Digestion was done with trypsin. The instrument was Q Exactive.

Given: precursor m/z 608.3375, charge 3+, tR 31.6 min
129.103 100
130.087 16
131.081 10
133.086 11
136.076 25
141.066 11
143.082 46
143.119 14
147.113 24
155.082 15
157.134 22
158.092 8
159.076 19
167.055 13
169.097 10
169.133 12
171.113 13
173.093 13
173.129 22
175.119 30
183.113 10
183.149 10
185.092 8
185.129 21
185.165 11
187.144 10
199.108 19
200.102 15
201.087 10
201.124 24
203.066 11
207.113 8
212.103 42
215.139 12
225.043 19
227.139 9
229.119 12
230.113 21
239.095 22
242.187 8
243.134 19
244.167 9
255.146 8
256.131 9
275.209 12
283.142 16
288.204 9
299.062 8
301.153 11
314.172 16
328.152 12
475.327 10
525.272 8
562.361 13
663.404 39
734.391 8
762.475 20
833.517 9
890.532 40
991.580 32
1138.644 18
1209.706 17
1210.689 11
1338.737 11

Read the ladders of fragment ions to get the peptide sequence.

Taking the precursor at m/z 608.3375 with its charge of 3+, we get a neutral mass of 1821.991 Da.

y ions in order from the C-terminus, measured from water plus a proton (19.018):
y1 147.113: +128.095 = K
y2 275.209: +128.096 = K
y4 475.327: +200.118 = a gap consistent with L/I + S, or T + V
y5 562.361: +87.034 = S
y6 663.404: +101.043 = T
y7 762.475: +99.071 = V
y8 833.517: +71.042 = A
y9 890.532: +57.015 = G
y10 991.580: +101.048 = T
y11 1138.644: +147.064 = F
y13 1338.737: +200.093 = a gap consistent with A + E
Intact peptide (MH+) less the final y ion: 484.26 = a gap, not read here

Here is the b series, read from the N-terminus and starting from a proton (1.007):
b2 143.082: +142.075 = maybe A + A
b3 200.102: +57.020 = G
b4 301.153: +101.051 = T

Across the two ladders, b 301.153 to the complement of y 1338.737: 184.12 = a gap consistent with A + L/I

Together the steps give [142.075 Da]GT[184.12 Da][200.093 Da]FTGAVTS[200.118 Da]KK, with each open stretch written as its mass.

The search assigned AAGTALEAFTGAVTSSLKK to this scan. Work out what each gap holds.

Gap 142.075 -> AA (142.074)
Gap 184.12 -> AL (184.121)
Gap 200.093 -> EA (200.080)
Gap 200.118 -> SL (200.116)
Calculated mass 1821.984 Da; observed 1821.991 Da.

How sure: confident, 99%
Assigned peaks:
| m/z | ion |
|---|---|
| 129.10 | y1-H2O |
| 143.08 | b2 |
| 212.10 | int. AGT-H2O |
| 890.53 | y9 |
| 663.40 | y6 |
| 991.58 | y10 |
| 147.11 | y1 |
| 230.11 | int. AGT |
| 762.48 | y7 |
| 1138.64 | y11 |
| 1209.71 | y12 |
| 283.14 | b4-H2O |
| 314.17 | int. ALE |
| 130.09 | y1-NH3 |
| 200.10 | b3 |
| 562.36 | y5 |
| 275.21 | y2 |
| 301.15 | b4 |
| 1338.74 | y13 |
| 475.33 | y4 |
| 833.52 | y8 |